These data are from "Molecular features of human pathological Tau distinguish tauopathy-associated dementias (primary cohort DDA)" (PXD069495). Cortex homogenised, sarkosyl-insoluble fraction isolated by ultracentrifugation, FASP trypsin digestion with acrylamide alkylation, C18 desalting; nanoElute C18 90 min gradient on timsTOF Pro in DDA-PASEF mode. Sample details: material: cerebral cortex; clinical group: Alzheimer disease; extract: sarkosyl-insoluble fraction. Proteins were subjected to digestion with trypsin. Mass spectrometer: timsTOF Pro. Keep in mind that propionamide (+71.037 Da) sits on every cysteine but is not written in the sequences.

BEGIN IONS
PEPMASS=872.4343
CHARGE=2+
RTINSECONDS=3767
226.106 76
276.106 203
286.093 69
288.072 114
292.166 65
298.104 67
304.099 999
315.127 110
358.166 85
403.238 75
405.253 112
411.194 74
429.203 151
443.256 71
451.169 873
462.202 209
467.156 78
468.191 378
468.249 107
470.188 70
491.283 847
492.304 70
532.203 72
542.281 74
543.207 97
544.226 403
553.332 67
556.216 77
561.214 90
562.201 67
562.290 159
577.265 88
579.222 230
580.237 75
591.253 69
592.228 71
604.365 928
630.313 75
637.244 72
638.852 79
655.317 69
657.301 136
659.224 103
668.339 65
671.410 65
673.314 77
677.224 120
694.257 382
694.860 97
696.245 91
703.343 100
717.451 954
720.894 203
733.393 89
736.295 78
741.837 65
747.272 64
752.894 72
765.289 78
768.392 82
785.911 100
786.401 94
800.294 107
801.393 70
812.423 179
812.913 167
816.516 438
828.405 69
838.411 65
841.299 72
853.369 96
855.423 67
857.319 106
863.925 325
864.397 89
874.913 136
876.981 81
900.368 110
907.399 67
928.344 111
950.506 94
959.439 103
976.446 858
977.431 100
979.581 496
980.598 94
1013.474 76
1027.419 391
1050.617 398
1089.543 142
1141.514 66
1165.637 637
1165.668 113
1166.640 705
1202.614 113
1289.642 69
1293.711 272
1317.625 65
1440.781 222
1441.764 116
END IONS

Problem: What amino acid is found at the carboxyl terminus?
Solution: Lysine, i.e. K.

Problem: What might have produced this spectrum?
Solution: CEFQDAYVLLSEKK
Match confidence: 0.99

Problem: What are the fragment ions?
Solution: 276.11 -> a2 | 304.10 -> b2 | 451.17 -> b3 | 462.20 -> int. FQDA | 491.28 -> y4 | 561.21 -> b4-H2O | 562.20 -> b4-NH3 | 579.22 -> b4 | 604.37 -> y5 | 638.85 -> y11-NH3++ | 677.22 -> b5-NH3 | 694.26 -> b5 | 717.45 -> y6 | 720.89 -> y12++ | 747.27 -> b6-H2O | 765.29 -> b6 | 816.52 -> y7 | 863.93 -> precursor-NH3++ | 928.34 -> b7 | 979.58 -> y8 | 1027.42 -> b8 | 1050.62 -> y9 | 1165.64 -> y10 | 1166.64 -> y10 M+1 | 1293.71 -> y11 | 1440.78 -> y12

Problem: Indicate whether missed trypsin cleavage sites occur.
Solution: Yes: after K13 (1 in all).

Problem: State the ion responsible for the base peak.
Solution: Ion: b2. m/z: 304.099. Corresponds to the first 2 residues (CE), charge 1+.